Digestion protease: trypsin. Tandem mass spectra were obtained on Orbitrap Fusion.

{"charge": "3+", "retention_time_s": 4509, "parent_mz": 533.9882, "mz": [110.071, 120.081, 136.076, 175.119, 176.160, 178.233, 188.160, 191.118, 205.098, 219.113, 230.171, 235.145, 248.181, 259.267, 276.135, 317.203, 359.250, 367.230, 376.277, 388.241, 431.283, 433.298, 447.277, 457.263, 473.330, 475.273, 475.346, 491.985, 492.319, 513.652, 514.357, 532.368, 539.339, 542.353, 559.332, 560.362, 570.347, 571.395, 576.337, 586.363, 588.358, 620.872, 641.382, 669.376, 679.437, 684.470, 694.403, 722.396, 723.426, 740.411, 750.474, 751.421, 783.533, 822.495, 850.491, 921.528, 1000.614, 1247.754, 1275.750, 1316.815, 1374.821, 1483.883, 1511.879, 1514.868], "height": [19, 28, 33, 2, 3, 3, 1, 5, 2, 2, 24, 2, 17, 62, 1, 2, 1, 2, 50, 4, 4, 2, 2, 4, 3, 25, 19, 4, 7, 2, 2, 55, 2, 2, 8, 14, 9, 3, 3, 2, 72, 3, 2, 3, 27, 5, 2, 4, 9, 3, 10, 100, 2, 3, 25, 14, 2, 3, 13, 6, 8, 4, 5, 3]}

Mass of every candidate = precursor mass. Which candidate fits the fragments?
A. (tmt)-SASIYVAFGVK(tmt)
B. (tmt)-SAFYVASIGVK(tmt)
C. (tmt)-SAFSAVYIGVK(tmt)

(tmt)-SASIYVAFGVK(tmt), candidate A. Matches (b and y ions) = 12 for A, 5 for B and 5 for C.

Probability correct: 99%
Fragment annotation:
376.277  y1 +K(tmt)
475.346  y2 +V
532.368  y3 +G
679.437  y4 +F
750.474  y5 +A
317.203  b1 +(tmt)-S
388.241  b2 +A
475.273  b3 +S
588.358  b4 +I
751.421  b5 +Y
850.491  b6 +V
921.528  b7 +A
359.250  y1-NH3
514.357  y3-H2O
367.230  y5-NH3^2+
457.263  b3-H2O
570.347  b4-H2O
447.277  a3
560.362  a4
723.426  a5
822.495  a6
191.118  int. AF-CO
205.098  int. FG
219.113  int. AF
276.135  int. AFG
120.081  immonium F
136.076  immonium Y
230.171  tag ion